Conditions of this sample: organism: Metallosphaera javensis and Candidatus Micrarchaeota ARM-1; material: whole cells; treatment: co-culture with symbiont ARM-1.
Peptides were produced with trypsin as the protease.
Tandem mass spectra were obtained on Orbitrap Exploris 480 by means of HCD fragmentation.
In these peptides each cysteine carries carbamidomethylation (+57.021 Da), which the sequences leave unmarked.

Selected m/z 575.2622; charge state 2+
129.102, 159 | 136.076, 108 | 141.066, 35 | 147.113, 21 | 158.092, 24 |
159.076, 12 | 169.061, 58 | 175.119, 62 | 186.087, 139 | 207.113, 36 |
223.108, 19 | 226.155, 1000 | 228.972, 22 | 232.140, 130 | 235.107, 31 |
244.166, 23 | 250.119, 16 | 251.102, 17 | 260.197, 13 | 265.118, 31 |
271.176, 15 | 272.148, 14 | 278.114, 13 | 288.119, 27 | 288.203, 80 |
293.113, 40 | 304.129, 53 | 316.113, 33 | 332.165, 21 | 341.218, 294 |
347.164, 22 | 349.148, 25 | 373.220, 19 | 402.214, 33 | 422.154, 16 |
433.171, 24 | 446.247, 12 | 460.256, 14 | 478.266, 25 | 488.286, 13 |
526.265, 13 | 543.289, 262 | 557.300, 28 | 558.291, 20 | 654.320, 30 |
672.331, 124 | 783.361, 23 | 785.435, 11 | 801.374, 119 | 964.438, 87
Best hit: ANYEEPVDGR, probability 0.99
Modified residues: none
Molecular formula: C48H72N14O19
Calculated mass: 1148.5098 Da
Precursor error: +0.0 ppm
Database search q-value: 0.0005
Observed mass: 1148.510 Da
Stretches of unproven order: A1-N2, P6-V7
Peak labels:
129.102, 159 [?] | 136.076, 108 [imm Y] | 141.066, 35 [?] | 147.113, 21 [?] | 158.092, 24 [a(2)] |
159.076, 12 [?] | 169.061, 58 [b(2)-NH3] | 175.119, 62 [y(1)] | 186.087, 139 [b(2)] | 207.113, 36 [?] |
223.108, 19 [?] | 226.155, 1000 [?] | 228.972, 22 [?] | 232.140, 130 [y(2)] | 235.107, 31 [?] |
244.166, 23 [?] | 250.119, 16 [?] | 251.102, 17 [?] | 260.197, 13 [?] | 265.118, 31 [?] |
271.176, 15 [?] | 272.148, 14 [y(5)^2] | 278.114, 13 [?] | 288.119, 27 [?] | 288.203, 80 [?] |
293.113, 40 [?] | 304.129, 53 [?] | 316.113, 33 [?] | 332.165, 21 [?] | 341.218, 294 [?] |
347.164, 22 [y(3)] | 349.148, 25 [b(3)] | 373.220, 19 [?] | 402.214, 33 [?] | 422.154, 16 [internal YEE] |
433.171, 24 [?] | 446.247, 12 [?] | 460.256, 14 [?] | 478.266, 25 [?] | 488.286, 13 [?] |
526.265, 13 [y(5)-NH3] | 543.289, 262 [y(5)] | 557.300, 28 [?] | 558.291, 20 [?] | 654.320, 30 [y(6)-H2O] |
672.331, 124 [y(6)] | 783.361, 23 [y(7)-H2O] | 785.435, 11 [?] | 801.374, 119 [y(7)] | 964.438, 87 [y(8)]